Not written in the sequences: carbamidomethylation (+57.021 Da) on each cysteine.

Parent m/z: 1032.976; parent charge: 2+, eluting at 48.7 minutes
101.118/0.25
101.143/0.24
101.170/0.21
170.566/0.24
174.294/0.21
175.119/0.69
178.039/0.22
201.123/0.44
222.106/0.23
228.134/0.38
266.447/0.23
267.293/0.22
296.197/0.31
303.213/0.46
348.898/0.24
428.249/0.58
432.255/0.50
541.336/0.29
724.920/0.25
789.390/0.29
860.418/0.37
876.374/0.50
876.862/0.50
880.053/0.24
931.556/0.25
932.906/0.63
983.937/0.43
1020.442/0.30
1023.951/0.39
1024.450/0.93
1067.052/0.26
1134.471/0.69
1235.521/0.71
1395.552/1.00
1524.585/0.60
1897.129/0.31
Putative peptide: VTINLECTNCAQNDEKR
P(correct): 0.99
Could also be: none close
Elemental formula: C81H137N27O32S2
Calculated mass: 2063.9364 Da
Matched intensity: 46%
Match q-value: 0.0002
Protein: Large ribosomal subunit protein bL33c (rpl33, A0A2Z6DT71)
Residues: 9-25
Measured neutral mass: 2063.937 Da
Order taken from the database: V1-T2, E6-N9, Q12-D14
Peaks accounted for:
175.119	y_1 +R
303.213	y_2 +K
432.255	y_3 +E
789.390	y_6 +QND
860.418	y_7 +A
1020.442	y_8 +C
876.374	y_14 2+
932.906	y_15 2+ +I
201.123	b_2 +VT
428.249	b_4 +IN
541.336	b_5 +L
296.197	b_3-H2O
1024.450	prec-NH3 2+
228.134	IN internal

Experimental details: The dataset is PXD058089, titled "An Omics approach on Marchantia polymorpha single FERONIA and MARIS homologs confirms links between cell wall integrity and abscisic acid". The material is from Marchantia polymorpha. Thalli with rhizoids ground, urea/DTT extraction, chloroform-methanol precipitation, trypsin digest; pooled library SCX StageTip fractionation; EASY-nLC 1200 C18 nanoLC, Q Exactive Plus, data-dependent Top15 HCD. The protein sample was treated with trypsin for digestion. These are HCD spectra acquired on Q Exactive Plus.